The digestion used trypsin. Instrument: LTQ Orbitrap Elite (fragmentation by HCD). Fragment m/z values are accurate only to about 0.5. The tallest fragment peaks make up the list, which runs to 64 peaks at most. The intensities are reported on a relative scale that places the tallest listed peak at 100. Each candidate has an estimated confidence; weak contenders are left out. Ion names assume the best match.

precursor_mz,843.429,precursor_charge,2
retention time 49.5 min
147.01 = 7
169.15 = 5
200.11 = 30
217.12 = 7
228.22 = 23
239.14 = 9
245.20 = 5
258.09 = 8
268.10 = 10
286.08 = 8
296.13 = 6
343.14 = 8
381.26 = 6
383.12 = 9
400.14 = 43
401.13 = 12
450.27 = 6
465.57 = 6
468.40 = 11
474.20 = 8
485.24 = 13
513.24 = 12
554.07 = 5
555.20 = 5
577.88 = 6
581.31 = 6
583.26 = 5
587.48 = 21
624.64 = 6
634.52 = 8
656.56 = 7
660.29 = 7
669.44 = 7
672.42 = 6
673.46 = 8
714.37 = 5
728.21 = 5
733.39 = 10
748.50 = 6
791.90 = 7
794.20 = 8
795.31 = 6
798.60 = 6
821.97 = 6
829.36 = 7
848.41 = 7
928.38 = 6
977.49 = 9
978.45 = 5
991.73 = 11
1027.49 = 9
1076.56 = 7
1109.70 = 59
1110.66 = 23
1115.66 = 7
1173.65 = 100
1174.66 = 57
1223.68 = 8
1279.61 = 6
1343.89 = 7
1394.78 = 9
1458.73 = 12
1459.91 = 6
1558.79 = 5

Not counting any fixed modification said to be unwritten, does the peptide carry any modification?
Yes, this peptide has oxidation on M11.

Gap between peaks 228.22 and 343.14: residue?
The gap comes to 114.92. The residue that fits is aspartate (D), residue mass 115.03.

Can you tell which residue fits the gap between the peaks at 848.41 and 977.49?
gap=129.08; residue=glutamate (E); residue mass=129.04

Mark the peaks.
m/z 733.39: y6
m/z 848.41: y7
m/z 977.49: y8
m/z 1076.56: y9
m/z 1173.65: y10
m/z 587.48: y10++
m/z 672.42: y12++
m/z 1458.73: y13
m/z 228.22: b2
m/z 343.14: b3
m/z 400.14: b4
m/z 513.24: b5
m/z 383.12: b4-NH3
m/z 200.11: a2
m/z 485.24: a5
m/z 978.45: y8 isotope
m/z 1174.66: y10 isotope
m/z 1459.91: y13 isotope

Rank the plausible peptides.
1) NIDGLPVEDAM(+15.99)NLLR: 99%

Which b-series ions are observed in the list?
b2, b3, b4 and b5.

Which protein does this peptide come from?
Large ribosomal subunit protein uL22 (rplV, Q72CH5, Nitratidesulfovibrio vulgaris), residues 23 to 37.